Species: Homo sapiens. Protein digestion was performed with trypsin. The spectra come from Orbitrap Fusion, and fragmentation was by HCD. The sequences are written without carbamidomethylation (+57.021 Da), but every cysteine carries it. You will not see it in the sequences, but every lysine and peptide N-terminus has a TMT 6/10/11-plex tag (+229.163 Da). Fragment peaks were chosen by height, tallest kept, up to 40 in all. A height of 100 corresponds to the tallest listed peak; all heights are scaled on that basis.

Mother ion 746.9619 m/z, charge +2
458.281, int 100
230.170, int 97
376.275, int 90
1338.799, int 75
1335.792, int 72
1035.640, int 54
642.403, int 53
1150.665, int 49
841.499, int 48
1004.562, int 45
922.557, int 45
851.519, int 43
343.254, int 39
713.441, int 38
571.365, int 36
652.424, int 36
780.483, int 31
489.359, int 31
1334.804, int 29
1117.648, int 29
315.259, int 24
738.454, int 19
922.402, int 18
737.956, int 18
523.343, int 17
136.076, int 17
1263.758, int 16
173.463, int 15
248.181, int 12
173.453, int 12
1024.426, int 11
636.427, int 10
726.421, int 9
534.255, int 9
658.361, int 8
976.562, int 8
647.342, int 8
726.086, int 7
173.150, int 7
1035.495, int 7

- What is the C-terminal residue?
  That is lysine (K).

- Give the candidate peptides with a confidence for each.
  IDLAAQYIK (0.99)

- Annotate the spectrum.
  376.275 [y1] | 489.359 [y2] | 652.424 [y3] | 780.483 [y4] | 851.519 [y5] | 922.557 [y6] | 1035.640 [y7] | 1150.665 [y8] | 343.254 [b1] | 458.281 [b2] | 571.365 [b3] | 642.403 [b4] | 713.441 [b5] | 841.499 [b6] | 1004.562 [b7] | 1117.648 [b8] | 315.259 [a1] | 976.562 [a7] | 737.956 [p-18^2+] | 738.454 [p-17^2+] | 136.076 [Imm-Y] | 230.170 [whole tag]

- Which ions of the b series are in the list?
  b1, b2, b3, b4, b5, b6, b7 and b8.

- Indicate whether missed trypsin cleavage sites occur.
  Missed sites: 0.

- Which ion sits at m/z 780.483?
  That peak, m/z 780.483, is y4: the last 4 residues (QYIK), charge 1+.

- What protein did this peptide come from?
  Dynein axonemal heavy chain 17 (DNAH17, Q9UFH2), residues 2838 to 2846.